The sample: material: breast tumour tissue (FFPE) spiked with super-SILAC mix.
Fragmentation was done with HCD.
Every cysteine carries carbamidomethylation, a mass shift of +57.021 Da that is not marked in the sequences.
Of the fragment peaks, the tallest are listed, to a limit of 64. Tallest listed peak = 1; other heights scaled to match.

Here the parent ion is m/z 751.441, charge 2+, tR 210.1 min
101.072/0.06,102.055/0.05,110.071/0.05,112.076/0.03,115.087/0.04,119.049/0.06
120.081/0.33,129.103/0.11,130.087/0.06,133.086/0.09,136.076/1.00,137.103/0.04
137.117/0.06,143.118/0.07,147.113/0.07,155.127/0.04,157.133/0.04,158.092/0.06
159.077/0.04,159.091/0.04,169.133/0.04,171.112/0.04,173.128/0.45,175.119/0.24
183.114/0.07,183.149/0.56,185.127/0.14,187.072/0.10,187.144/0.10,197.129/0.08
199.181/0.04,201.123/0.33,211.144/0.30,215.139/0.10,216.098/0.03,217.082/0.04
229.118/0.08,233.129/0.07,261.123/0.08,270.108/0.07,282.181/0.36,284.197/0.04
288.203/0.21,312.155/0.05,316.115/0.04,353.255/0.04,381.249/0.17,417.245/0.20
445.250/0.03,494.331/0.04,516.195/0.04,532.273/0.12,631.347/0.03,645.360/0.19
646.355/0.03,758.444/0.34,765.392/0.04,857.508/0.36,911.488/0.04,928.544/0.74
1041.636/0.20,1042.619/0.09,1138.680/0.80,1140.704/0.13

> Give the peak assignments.
175.12 -> y1 +R; 288.20 -> y2 +L; 417.25 -> y3 +E; 532.27 -> y4 +D; 758.44 -> y6 +LI; 928.54 -> y8 +AV; 1041.64 -> y9 +I; 1138.68 -> y10 +P; 201.12 -> b2 +SL; 645.36 -> b6; 857.51 -> b8 +VL; 158.09 -> y1-17; 183.11 -> b2-18; 173.13 -> a2; 143.12 -> int AV-28; 157.13 -> int IA-28; 171.11 -> int AV; 183.15 -> int PI-28; 185.13 -> int IA; 211.14 -> int PI; 229.12 -> int ID; 233.13 -> int YP-28; 261.12 -> int YP; 282.18 -> int PIA; 284.20 -> int IAV; 381.25 -> int PIAV; 494.33 -> int PIAVL; 102.06 -> E immonium; 136.08 -> Y immonium

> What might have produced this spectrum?
  SLYPIAVLIDELR	99%

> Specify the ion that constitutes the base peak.
The ion Y immonium gives the peak at m/z 136.076; it corresponds to the immonium ion of tyrosine.

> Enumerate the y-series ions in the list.
y1, y2, y3, y4, y6, y8, y9 and y10.

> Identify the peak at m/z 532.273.
The signal at m/z 532.273 is annotated y4: the last 4 residues (DELR), charge 1+.